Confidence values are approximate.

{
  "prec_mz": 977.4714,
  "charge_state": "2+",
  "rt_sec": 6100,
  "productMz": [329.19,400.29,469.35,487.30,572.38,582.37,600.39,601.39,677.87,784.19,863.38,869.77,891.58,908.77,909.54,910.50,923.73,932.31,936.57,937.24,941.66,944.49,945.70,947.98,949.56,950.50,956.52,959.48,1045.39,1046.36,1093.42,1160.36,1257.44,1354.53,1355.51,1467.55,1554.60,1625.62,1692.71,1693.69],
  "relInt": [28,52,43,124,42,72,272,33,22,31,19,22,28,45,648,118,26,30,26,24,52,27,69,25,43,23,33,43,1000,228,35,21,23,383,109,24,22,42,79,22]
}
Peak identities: 1045.39 is y_9, 1160.36 is y_10, 1257.44 is y_11, 1354.53 is y_12, 677.87 is y_12++, 1467.55 is y_13, 1554.60 is y_14, 1625.62 is y_15, 329.19 is b_1, 400.29 is b_2, 487.30 is b_3, 600.39 is b_4, 909.54 is b_7, 1692.71 is b_14, 469.35 is b_3-H2O, 582.37 is b_4-H2O, 891.58 is b_7-H2O, 572.38 is a_4, 601.39 is b_4 M+1, 910.50 is b_7 M+1, 1046.36 is y_9 M+1, 1355.51 is y_12 M+1, 1693.69 is b_14 M+1
Call: [TMT6plex]-VASLPPDPC[Carbamidomethyl]GPC[Carbamidomethyl]PDSR
Confidence in the match: near certain, 99%
Precursor error: -0.2 ppm
Intensity explained: 86%
Backbone bonds with an ion: 8 of 15
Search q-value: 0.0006
Taxon: Mus musculus
Measured neutral mass: 1952.928 Da
Stretches of unproven order: P8-D14, S15-R16

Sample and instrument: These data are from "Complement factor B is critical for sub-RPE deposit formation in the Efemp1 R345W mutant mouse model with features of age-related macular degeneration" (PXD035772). The analysed material came from Mus musculus. Proteolysis was carried out with trypsin. Instrument: Orbitrap Fusion Lumos, CID. The fragment scans are low resolution (about ±0.5 m/z).